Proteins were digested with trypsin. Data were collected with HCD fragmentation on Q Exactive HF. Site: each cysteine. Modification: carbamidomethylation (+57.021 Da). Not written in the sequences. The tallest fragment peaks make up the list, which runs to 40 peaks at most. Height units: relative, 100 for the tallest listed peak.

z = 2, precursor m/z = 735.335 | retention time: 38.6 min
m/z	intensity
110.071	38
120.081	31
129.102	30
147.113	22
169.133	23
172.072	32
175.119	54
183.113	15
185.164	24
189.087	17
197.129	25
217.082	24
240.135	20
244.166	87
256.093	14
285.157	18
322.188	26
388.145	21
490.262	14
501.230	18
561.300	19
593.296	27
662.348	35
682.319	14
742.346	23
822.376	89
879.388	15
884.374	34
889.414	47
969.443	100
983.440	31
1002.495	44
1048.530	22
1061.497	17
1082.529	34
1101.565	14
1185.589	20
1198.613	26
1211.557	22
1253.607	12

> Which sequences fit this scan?
DTGNLFCTASIDR
Certainty: 0.99

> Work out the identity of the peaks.
  969.443 y8
  822.376 y7
  175.119 y1
  662.348 y6
  1082.529 y9
  172.072 int. GN
  120.081 imm. F
  217.082 b2
  388.145 b4
  561.300 y5
  501.230 b5
  285.157 int. GNL
  189.087 a2
  490.262 y4
  256.093 b3-H2O
  1253.607 y11

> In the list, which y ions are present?
y1, y4, y5, y6, y7, y8, y9 and y11.

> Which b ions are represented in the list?
b2, b4 and b5.